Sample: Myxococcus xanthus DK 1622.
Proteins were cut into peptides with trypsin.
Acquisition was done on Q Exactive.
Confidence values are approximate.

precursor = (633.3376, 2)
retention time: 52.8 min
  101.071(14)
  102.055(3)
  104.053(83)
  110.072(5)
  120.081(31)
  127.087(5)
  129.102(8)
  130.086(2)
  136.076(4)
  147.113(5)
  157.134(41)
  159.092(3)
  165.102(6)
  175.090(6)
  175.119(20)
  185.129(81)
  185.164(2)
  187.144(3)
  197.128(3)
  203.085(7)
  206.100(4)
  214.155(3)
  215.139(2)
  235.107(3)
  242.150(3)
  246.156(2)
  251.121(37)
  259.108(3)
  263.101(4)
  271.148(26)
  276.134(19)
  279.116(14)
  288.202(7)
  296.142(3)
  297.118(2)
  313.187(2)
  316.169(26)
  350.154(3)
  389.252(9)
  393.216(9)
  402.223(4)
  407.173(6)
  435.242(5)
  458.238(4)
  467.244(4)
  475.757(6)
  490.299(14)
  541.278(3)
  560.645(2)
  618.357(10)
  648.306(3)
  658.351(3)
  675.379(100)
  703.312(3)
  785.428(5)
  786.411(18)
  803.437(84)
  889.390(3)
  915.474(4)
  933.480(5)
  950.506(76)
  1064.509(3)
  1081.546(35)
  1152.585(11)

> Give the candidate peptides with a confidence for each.
* LAMFQGQTTLR (prob. 99%)

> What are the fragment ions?
- y1, 175.119
- y2, 288.202
- y3, 389.252
- y4, 490.299
- y5, 618.357
- y6, 675.379
- y7, 803.437
- y7++, 402.223
- y8, 950.506
- y8++, 475.757
- y9, 1081.546
- y9++, 541.278
- y10, 1152.585
- b2, 185.129
- b3, 316.169
- y6-NH3, 658.351
- y7-H2O, 785.428
- y7-NH3, 786.411
- y7-H2O++, 393.216
- y8-NH3, 933.480
- y8-NH3++, 467.244
- a2, 157.134
- internal AM-CO, 175.090
- internal TL-CO, 187.144
- internal TL-H2O, 197.128
- internal AM, 203.085
- internal TL, 215.139
- internal MF-CO, 251.121
- internal FQ, 276.134
- internal MF, 279.116
- internal AMF, 350.154
- internal MFQ, 407.173
- immonium Q, 101.071
- immonium M, 104.053
- immonium F, 120.081